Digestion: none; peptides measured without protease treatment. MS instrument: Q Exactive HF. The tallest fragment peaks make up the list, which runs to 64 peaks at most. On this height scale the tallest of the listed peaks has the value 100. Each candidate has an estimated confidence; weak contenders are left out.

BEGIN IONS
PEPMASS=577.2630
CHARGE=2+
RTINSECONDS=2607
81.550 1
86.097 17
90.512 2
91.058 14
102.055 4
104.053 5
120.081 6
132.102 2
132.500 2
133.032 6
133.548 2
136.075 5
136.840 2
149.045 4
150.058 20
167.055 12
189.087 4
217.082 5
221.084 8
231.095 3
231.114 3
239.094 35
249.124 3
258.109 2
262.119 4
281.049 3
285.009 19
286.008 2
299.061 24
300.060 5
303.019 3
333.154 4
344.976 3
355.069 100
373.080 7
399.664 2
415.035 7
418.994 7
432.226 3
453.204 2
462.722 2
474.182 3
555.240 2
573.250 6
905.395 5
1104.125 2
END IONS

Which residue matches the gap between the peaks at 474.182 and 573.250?
A residue mass of 99.068, that of valine (V), matches the observed gap of 99.068.

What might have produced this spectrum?
  SEEQVFNAVM, probability 0.99

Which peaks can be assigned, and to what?
y1	150.058
imm F	120.081
b5	573.250
imm M	104.053
b2	217.082
b8	905.395
a2	189.087
imm E	102.055
b4	474.182
y2	249.124
y2-H2O	231.114
b5-H2O	555.240

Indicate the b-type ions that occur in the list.
b2, b4, b5 and b8.